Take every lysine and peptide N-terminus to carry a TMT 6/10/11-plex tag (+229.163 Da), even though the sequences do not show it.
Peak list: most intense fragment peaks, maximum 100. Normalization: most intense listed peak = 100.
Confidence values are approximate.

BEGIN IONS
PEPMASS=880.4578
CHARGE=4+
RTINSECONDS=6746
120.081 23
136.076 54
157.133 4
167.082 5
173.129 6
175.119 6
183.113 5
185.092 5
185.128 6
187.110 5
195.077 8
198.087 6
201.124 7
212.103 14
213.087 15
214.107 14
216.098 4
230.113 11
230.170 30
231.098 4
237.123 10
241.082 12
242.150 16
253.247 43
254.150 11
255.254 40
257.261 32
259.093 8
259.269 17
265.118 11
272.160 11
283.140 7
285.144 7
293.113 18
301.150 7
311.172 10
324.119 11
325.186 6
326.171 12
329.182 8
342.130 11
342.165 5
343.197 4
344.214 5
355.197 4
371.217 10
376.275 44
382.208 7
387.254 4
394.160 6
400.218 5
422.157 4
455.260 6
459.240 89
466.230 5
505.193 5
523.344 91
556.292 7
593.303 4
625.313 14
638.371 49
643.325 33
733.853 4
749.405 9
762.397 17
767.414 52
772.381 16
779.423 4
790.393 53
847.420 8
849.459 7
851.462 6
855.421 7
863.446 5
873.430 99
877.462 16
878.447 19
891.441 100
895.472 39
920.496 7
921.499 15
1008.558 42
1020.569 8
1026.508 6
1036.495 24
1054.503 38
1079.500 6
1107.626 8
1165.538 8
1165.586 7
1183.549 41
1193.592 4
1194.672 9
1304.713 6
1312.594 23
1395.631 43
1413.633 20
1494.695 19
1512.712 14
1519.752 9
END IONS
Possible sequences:
  NDPSFTYEETVQTAISALQSVLQEDFK | confident
Modifications: only the fixed ones | Elemental formula: C151[13C]8H246N34[15N]2O53 | Precursor error: +4.3 ppm | Bonds covered: 18 of 26 | Protein match: Proteasome subunit alpha type (KIW84_013565, A0A9D5BKT1) | Position in protein: 185-211 | Organism: Pisum sativum | Order taken from the database: Q12-S20
Annotation:
mz,ion
891.441,b6
873.430,b6-H2O
523.344,y2
459.240,b2
136.076,imm. Y
790.393,b5
767.414,y4
638.371,y3
376.275,y1
1395.631,b10-H2O
1008.558,y6
1183.549,b8
895.472,y5
1054.503,b7
643.325,b4
230.170,whole tag
1036.495,b7-H2O
120.081,imm. F
1312.594,b9
1413.633,b10
1494.695,b11-H2O
878.447,y5-NH3
293.113,int(YE)
762.397,a5
242.150,int(LQ)
877.462,y5-H2O
772.381,b5-H2O
213.087,int(DP)
212.103,int(QT-H2O)
1512.712,b11
625.313,b4-H2O
241.082,int(EE-H2O)
272.160,int(AIS)
265.118,int(TY)
254.150,int(AIS-H2O)
230.113,int(QT)
237.123,int(TY-CO)
311.172,int(TVQ-H2O)
749.405,y4-H2O
329.182,int(TVQ)
1165.538,b8-H2O
259.093,int(EE)
1107.626,y7
283.140,int(QTA-H2O)
556.292,b3
201.124,int(TV)
301.150,int(QTA)
198.087,int(QS-H2O)
1304.713,y9-H2O
1026.508,a7
394.160,int(TYE)
173.129,int(TV-CO)
185.128,int(AI)
187.110,int(SV)
400.218,int(VQTA)
344.214,b1
183.113,int(TV-H2O)
167.082,int(PS-H2O)
863.446,a6
185.092,int(PS)
231.098,int(ET)
216.098,int(QS)
343.197,int(AISA)
157.133,int(AI-CO)
422.157,int(YEE)

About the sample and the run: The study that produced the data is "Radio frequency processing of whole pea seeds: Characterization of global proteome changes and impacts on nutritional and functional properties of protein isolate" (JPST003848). The origin of the sample is Lathyrus oleraceus subsp. oleraceus. Recorded for this sample: material: seed protein isolate. The peptides come from proteins digested with trypsin. Instrument for these spectra: Q Exactive.